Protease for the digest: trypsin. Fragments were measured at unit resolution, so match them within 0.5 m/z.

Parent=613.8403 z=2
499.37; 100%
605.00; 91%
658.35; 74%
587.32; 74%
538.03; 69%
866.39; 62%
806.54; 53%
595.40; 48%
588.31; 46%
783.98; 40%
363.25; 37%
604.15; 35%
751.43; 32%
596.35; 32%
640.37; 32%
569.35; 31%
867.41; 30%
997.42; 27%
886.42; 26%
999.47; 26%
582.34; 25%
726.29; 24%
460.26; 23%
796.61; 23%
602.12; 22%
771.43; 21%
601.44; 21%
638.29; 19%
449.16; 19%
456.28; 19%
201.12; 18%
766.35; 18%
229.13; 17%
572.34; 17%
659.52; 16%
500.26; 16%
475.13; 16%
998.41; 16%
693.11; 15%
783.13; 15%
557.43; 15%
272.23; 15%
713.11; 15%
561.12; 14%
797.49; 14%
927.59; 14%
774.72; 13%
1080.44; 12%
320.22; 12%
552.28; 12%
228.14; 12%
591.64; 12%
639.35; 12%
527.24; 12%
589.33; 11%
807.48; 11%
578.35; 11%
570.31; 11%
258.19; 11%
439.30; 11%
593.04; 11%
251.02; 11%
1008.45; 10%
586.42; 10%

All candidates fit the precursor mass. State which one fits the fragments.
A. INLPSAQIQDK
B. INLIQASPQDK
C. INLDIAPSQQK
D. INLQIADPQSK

Answer: C
Count the b and y ions that match: 7 for A, 7 for B, 12 for C and 7 for D.

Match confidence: high
Peaks accounted for:
- precursor-H2O++, 605.00
- y6, 658.35
- y5, 587.32
- b6, 640.37
- b5, 569.35
- y8, 886.42
- y9, 999.47
- y7, 771.43
- b4, 456.28
- y6 iso1, 659.52
- y10++, 557.43
- b10, 1080.44
- b5-NH3, 552.28
- b2, 228.14
- y2-NH3, 258.19
- b4-NH3, 439.30